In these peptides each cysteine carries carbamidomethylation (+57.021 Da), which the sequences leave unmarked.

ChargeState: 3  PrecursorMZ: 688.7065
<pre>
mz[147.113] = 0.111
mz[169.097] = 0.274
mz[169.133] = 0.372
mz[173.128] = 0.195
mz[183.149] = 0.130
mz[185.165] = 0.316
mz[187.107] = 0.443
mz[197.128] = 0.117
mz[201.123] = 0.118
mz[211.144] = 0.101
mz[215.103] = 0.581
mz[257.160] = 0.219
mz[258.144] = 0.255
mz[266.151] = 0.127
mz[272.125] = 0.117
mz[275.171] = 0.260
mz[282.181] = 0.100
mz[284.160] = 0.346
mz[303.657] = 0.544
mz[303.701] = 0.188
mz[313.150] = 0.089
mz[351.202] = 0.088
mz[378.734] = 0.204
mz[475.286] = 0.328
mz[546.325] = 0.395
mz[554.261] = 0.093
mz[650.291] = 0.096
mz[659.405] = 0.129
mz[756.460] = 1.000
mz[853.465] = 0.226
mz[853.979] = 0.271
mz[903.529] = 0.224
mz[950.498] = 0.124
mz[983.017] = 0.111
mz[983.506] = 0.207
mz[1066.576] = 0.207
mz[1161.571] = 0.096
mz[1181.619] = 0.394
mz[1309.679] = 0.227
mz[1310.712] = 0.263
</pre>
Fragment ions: y1 = 147.113; internal PV-CO = 169.133; internal SI-CO = 173.128; internal PL-CO = 183.149; a2 = 187.107; internal PV = 197.128; internal SI = 201.123; internal PL = 211.144; b2 = 215.103; y2-H2O = 257.160; y2-NH3 = 258.144; internal SPV-H2O = 266.151; b3 = 272.125; y2 = 275.171; internal PLA = 282.181; internal SPV = 284.160; y7++ = 378.734; y4 = 475.286; y5 = 546.325; internal KDYF = 554.261; y6 = 659.405; y7 = 756.460; y8 = 903.529; b18-H2O++ = 950.498; y18++ = 983.017; b11 = 1161.571; y10 = 1181.619
First choice: VDGSPVSIKDYFPLASLQK
Certainty: high, 99%
Mods: none
Elemental formula: C95H150N22O29
Bonds covered: 11 of 18
Protein match: Serine hydrolase (IGS65_003695, A0AAX1K4A0)
Protein's organism: Streptococcus mutans

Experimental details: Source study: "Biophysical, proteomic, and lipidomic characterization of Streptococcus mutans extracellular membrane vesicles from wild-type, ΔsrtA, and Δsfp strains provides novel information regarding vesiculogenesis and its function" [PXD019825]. The sample under study is from Streptococcus mutans serotype C. Recorded for this sample: material: cytoplasmic membrane; medium: Terleckyj defined medium; genotype: wild type. Proteolysis was carried out with trypsin. The spectra were recorded on Q Exactive HF.